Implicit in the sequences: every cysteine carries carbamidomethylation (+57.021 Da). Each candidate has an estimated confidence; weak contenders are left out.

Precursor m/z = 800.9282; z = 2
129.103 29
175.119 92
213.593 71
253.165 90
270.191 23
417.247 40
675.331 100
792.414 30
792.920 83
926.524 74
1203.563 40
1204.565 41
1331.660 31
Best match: LRKPGMKDEELER
Chance of being right: 90%
PTMs: none
Formula: C67H117N21O22S
Calculated mass: 1599.8403 Da
Share of listed intensity explained: 75%
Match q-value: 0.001
Protein match: Transglutaminase-like domain-containing protein (DPMN_165243, A0A9D4EVQ6)
Protein's organism: Dreissena polymorpha
Observed mass: 1599.842 Da
Peak labels: 175.119 y1 | 253.165 b2-NH3 | 270.191 b2 | 417.247 y3 | 675.331 y5 | 792.414 precursor-NH3++ | 926.524 b8 | 1203.563 y10 | 1204.565 y10 iso1 | 1331.660 y11

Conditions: In terms of species, the sample is from Dreissena polymorpha. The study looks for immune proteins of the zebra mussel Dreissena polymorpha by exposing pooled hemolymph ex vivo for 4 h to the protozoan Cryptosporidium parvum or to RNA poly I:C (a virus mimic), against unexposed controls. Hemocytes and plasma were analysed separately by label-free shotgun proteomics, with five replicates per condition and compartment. Digestion: trypsin. The instrument in this experiment was Q Exactive HF.